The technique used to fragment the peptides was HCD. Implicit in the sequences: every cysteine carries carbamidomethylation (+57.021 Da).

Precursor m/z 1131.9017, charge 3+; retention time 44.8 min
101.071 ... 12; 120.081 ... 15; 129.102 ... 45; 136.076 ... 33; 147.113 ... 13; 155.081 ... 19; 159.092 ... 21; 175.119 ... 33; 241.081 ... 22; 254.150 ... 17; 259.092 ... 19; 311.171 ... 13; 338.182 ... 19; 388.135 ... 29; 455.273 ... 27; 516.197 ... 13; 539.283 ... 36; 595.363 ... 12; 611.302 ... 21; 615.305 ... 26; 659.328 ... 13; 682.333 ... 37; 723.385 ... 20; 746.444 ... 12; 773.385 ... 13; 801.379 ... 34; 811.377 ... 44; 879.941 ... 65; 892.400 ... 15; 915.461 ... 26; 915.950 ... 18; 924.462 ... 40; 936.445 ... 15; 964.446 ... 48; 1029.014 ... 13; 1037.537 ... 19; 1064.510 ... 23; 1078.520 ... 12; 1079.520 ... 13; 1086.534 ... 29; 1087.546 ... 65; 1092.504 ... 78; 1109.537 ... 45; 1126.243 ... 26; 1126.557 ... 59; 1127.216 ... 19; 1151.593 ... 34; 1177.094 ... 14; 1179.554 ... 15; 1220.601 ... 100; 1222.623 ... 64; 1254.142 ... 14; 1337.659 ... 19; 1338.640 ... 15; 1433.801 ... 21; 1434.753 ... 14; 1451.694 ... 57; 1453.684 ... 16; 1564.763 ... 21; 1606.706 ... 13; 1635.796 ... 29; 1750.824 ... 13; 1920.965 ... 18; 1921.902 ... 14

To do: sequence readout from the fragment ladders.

The precursor is at m/z 1131.9017, its charge is 3+, and its neutral mass is 3392.683 Da.

From the C-terminus, the y series, with water plus one proton (19.018) as its origin:
y1 175.119: +156.101 = R
y2 338.182: +163.063 = Y
y4 611.302: +273.120 = perhaps C(+57.02) + L/I, or S + W (order unknown)
y5 682.333: +71.031 = A
y6 811.377: +129.044 = E
y7 924.462: +113.085 = L/I
y8 1037.537: +113.075 = L/I
y9 1151.593: +114.056 = N
y10 1222.623: +71.030 = A
y11 1337.659: +115.036 = D
y12 1451.694: +114.035 = N
y13 1564.763: +113.069 = L/I
y14 1635.796: +71.033 = A
y15 1750.824: +115.028 = D
From the last y ion up to MH+: 1642.87 = a gap, not read here

b ions, from the N-terminus, starting at a proton (1.007):
b? 455.273: +454.266 = a gap, not read here
b? 615.305: +160.032 = C(+57.02)
b? 801.379: +186.074 = W
b? 964.446: +163.067 = Y
b? 1092.504: +128.058 = Q
b? 1220.601: +128.097 = K

b 1220.601 plus y 1750.824 differs from the neutral mass plus two protons by 423.27 = a gap, not read here

Reading, N- to C-terminus: [454.266 Da]CWYQK[423.27 Da]DALNDANLLEA[273.120 Da]YR (unresolved stretches are given as masses). L stands for leucine or isoleucine, which have the same mass.

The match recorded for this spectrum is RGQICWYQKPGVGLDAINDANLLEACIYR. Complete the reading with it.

Gap 454.266 -> RGQI (454.265)
Gap 423.27 -> PGVGL (423.248)
Gap 273.120 -> C[+57.0215]I (273.115)
The whole peptide comes to 3392.676 Da, against 3392.683 measured.

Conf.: high, 99%
Fragment matches:
y1	175.119
y2	338.182
y4	611.302
y5	682.333
y6	811.377
y7	924.462
y8	1037.537
y9	1151.593
y10	1222.623
y11	1337.659
y12	1451.694
y13	1564.763
y14	1635.796
y15	1750.824
y17	1920.965
y20^2	1087.546
b4	455.273
b5	615.305
b6	801.379
b7	964.446
b8	1092.504
b9	1220.601
b10^2	659.328
b15^2	879.941
b16^2	915.461
b18^2	1029.014
b19^2	1086.534
a6	773.385
a7	936.445
a8	1064.510
int. PG	155.081
int. PGV	254.150
int. PGVG	311.171
int. PGVGLD	539.283
immonium Q	101.071
immonium Y	136.076
immonium W	159.092